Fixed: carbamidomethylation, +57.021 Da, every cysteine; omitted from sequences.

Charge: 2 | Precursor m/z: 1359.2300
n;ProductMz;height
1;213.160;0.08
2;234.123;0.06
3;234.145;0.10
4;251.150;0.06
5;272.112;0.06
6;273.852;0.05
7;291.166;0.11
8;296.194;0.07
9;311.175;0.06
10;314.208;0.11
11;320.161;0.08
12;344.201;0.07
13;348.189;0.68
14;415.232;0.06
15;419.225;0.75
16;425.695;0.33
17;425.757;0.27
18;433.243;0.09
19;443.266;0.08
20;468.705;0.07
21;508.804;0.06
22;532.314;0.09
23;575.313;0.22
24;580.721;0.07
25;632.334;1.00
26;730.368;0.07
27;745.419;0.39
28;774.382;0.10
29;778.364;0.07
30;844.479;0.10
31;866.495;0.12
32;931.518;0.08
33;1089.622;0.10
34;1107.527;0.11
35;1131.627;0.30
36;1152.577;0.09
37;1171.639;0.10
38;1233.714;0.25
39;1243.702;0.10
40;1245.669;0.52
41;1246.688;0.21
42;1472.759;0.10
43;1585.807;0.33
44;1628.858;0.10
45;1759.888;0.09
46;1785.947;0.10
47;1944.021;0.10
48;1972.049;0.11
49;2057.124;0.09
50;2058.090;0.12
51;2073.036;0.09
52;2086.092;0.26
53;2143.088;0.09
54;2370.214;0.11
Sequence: VLTFALSEEVRPQDTVSVIGGVAGGSK via the M+1 peak
Assignment confidence: 0.90
Modified residues: none
Theoretical neutral mass: 2715.4443 Da
Share of listed intensity explained: 59%
Bond coverage: 14 of 26
Protein: Puromycin-sensitive aminopeptidase (NPEPPS, P55786)
Protein positions: 795-821
Species: Homo sapiens
Neutral mass: 2716.445 Da (M+1 peak)
Order not shown by the fragments: V1-L2, F4-A5, L6-R11, P12-D14, T15-V16, G21-V22, S26-K27
Labelled peaks: 213.160 -> b2; 234.145 -> y2; 291.166 -> y3; 296.194 -> b3-H2O; 314.208 -> b3; 320.161 -> internal-TFA; 348.189 -> y4; 419.225 -> y5; 433.243 -> internal-LTFA; 443.266 -> b4-H2O; 532.314 -> b5; 575.313 -> y7; 632.334 -> y8; 745.419 -> y9; 844.479 -> y10; 931.518 -> y11; 1131.627 -> y13; 1245.669 -> b11; 1585.807 -> b14; 1785.947 -> b16; 1972.049 -> b18

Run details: In terms of species, the sample is from Homo sapiens. Recorded for this sample: material: eutopic endometrial stromal cells; clinical group: control (no endometriosis); method: SILAC spike-in standard, Q Exactive LC-MS/MS. The digestion used trypsin. Precursor fragmentation: HCD.